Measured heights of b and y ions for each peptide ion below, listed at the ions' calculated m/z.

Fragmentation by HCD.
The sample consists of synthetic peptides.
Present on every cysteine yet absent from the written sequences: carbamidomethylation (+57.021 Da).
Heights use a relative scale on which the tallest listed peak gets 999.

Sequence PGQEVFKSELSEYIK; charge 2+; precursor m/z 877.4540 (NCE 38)
    mass=147.113;height=559 y1
    mass=155.081;height=144 b2
    mass=260.197;height=340 y2
    mass=283.140;height=999 b3
    mass=412.183;height=932 b4
    mass=423.260;height=188 y3
    mass=511.251;height=378 b5
    mass=552.303;height=75 y4
    mass=639.335;height=198 y5
    mass=658.320;height=210 b6
    mass=666.328;height=28 b12++
    mass=752.419;height=97 y6
    mass=786.414;height=119 b7
    mass=873.446;height=27 b8
    mass=881.461;height=62 y7
    mass=968.494;height=269 y8
    mass=1002.489;height=93 b9
    mass=1096.589;height=163 y9
    mass=1115.573;height=68 b10
    mass=1202.605;height=26 b11
    mass=1243.657;height=203 y10
    mass=1331.648;height=94 b12
    mass=1342.725;height=86 y11
    mass=1494.711;height=24 b13

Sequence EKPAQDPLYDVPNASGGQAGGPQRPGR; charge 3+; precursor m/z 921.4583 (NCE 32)
    mass=175.119;height=10 y1
    mass=258.145;height=21 b2
    mass=329.193;height=52 y3
    mass=355.198;height=5 b3
    mass=412.728;height=5 y8++
    mass=426.235;height=18 b4
    mass=485.294;height=4 y4
    mass=540.786;height=4 y11++
    mass=554.293;height=14 b5
    mass=569.297;height=11 y12++
    mass=612.813;height=13 y13++
    mass=648.332;height=10 y14++
    mass=669.320;height=50 b6
    mass=705.353;height=8 y15++
    mass=710.406;height=3 y6
    mass=753.880;height=225 y16++
    mass=767.427;height=4 y7
    mass=803.414;height=449 y17++
    mass=824.449;height=5 y8
    mass=860.927;height=129 y18++
    mass=895.486;height=7 y9
    mass=934.445;height=3 b18++
    mass=942.459;height=116 y19++
    mass=999.001;height=44 y20++
    mass=1047.527;height=999 y21++
    mass=1105.041;height=172 y22++
    mass=1137.587;height=4 y12
    mass=1139.540;height=9 b23++
    mass=1157.547;height=14 b10
    mass=1169.070;height=60 y23++
    mass=1204.589;height=66 y24++
    mass=1224.619;height=5 y13
    mass=1253.115;height=188 y25++
    mass=1256.616;height=5 b11
    mass=1295.656;height=3 y14
    mass=1506.752;height=9 y16
    mass=1605.820;height=9 y17

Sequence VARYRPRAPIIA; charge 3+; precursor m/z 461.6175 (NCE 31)
    mass=171.113;height=8 b2
    mass=203.139;height=120 y2
    mass=323.693;height=104 b5++
    mass=327.214;height=15 b3
    mass=413.276;height=10 y4
    mass=450.270;height=59 b7++
    mass=484.313;height=6 y5
    mass=485.788;height=37 b8++
    mass=528.819;height=26 y9++
    mass=534.315;height=76 b9++
    mass=590.857;height=999 b10++
    mass=606.870;height=8 y10++
    mass=642.388;height=22 y11++
    mass=646.378;height=9 b5
    mass=647.399;height=106 b11++
    mass=737.467;height=58 y7
    mass=743.431;height=6 b6

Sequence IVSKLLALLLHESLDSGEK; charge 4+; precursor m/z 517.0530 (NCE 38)
    mass=147.113;height=402 y1
    mass=213.160;height=309 b2
    mass=276.155;height=128 y2
    mass=300.192;height=25 b3
    mass=333.177;height=215 y3
    mass=420.209;height=999 y4
    mass=428.287;height=269 b4
    mass=501.230;height=932 y9++
    mass=535.236;height=270 y5
    mass=541.371;height=180 b5
    mass=557.772;height=334 y10++
    mass=589.340;height=94 y16+++
    mass=601.405;height=22 b11++
    mass=614.314;height=299 y11++
    mass=618.351;height=53 y17+++
    mass=648.320;height=130 y6
    mass=651.374;height=66 y18+++
    mass=654.455;height=45 b6
    mass=670.856;height=262 y12++
    mass=706.375;height=398 y13++
    mass=725.492;height=140 b7
    mass=735.352;height=579 y7
    mass=762.917;height=401 y14++
    mass=819.459;height=345 y15++
    mass=838.576;height=80 b8
    mass=864.395;height=653 y8
    mass=883.507;height=58 y16++
    mass=927.023;height=35 y17++
    mass=951.660;height=34 b9
    mass=1001.453;height=792 y9
    mass=1114.537;height=368 y10
    mass=1227.622;height=199 y11
    mass=1340.706;height=43 y12
    mass=1411.743;height=60 y13

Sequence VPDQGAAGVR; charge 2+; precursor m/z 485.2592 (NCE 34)
    mass=175.119;height=77 y1
    mass=197.128;height=55 b2
    mass=237.145;height=2 y5++
    mass=274.187;height=11 y2
    mass=312.155;height=35 b3
    mass=329.685;height=21 y7++
    mass=331.209;height=79 y3
    mass=387.199;height=6 y8++
    mass=402.246;height=134 y4
    mass=435.725;height=999 y9++
    mass=440.214;height=15 b4
    mass=473.283;height=91 y5
    mass=497.235;height=1 b5
    mass=530.305;height=495 y6
    mass=568.273;height=4 b6
    mass=639.310;height=2 b7
    mass=658.363;height=490 y7
    mass=696.331;height=11 b8
    mass=773.390;height=672 y8
    mass=795.400;height=1 b9
    mass=870.443;height=198 y9

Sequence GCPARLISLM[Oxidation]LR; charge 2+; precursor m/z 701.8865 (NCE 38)
    mass=175.119;height=999 y1
    mass=218.059;height=405 b2
    mass=288.203;height=208 y2
    mass=542.250;height=154 b5
    mass=593.360;height=51 y10++
    mass=635.354;height=701 y5
    mass=655.334;height=50 b6
    mass=748.439;height=92 y6
    mass=768.419;height=217 b7
    mass=855.451;height=132 b8
    mass=861.523;height=63 y7
    mass=968.535;height=276 b9
    mass=1115.570;height=86 b10

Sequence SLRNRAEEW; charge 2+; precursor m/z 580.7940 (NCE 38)
    mass=201.123;height=308 b2
    mass=205.097;height=936 y1
    mass=314.188;height=511 b5++
    mass=357.224;height=293 b3
    mass=414.228;height=881 b7++
    mass=478.749;height=999 b8++
    mass=537.278;height=147 y8++
    mass=690.321;height=136 y5
    mass=804.363;height=519 y6

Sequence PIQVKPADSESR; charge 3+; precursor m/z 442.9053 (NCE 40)
    mass=175.119;height=155 y1
    mass=211.144;height=138 b2
    mass=262.151;height=290 y2
    mass=332.213;height=8 b6++
    mass=339.203;height=250 b3
    mass=381.175;height=110 y7++
    mass=391.194;height=39 y3
    mass=438.271;height=22 b4
    mass=445.222;height=73 y8++
    mass=478.226;height=407 y4
    mass=566.366;height=10 b5
    mass=593.253;height=208 y5
    mass=615.328;height=13 y11++
    mass=664.290;height=248 y6
    mass=761.342;height=999 y7
    mass=889.437;height=153 y8
    mass=988.506;height=78 y9